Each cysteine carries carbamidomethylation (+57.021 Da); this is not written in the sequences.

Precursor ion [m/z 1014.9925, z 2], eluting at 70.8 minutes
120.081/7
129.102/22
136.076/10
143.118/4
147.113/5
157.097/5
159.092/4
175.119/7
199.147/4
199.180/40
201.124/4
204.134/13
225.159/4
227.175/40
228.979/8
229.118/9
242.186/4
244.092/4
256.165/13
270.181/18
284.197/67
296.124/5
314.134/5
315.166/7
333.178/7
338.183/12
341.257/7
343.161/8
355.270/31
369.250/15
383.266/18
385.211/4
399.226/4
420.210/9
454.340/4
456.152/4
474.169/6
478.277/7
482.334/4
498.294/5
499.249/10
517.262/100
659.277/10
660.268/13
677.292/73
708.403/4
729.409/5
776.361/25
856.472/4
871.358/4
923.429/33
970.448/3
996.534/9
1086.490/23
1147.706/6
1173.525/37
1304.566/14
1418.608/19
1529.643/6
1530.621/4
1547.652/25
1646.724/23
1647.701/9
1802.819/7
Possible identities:
1. ILGVVENMSYFVCPSEGK | 99%
PTMs: only the fixed ones
Calculated mass: 2027.9696 Da
Mass error: +0.4 ppm
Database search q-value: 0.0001
Neutral mass: 2027.970 Da
Residues whose order the peaks leave open: none
Identified fragments:
F immonium 120.08
y1-H2O 129.10
Y immonium 136.08
y1 147.11
int. GV 157.10
a2 199.18
int. VE-CO 201.12
y2 204.13
b2 227.18
int. VE 229.12
int. EN 244.09
int. GVV 256.17
int. LGV 270.18
b3 284.20
int. PSE-H2O 296.12
int. PSE 314.13
y3-H2O 315.17
y3 333.18
int. VEN 343.16
a4 355.27
int. LGVV 369.25
b4 383.27
int. GVVE 385.21
y4 420.21
a5 454.34
int. CPSE 474.17
b5 482.33
y5-H2O 499.25
y5 517.26
y6-H2O 659.28
y6-NH3 660.27
y6 677.29
y7 776.36
y8 923.43
y9 1086.49
y10 1173.53
y11 1304.57
y12 1418.61
y13-H2O 1529.64
y13-NH3 1530.62
y13 1547.65
y14 1646.72
y16 1802.82

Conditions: Experimental condition: organism: Metallosphaera javensis; material: whole cells; treatment: none (host monoculture). Cleaved with trypsin. Mass spectrometer: Orbitrap Exploris 480. Fragmentation method: HCD.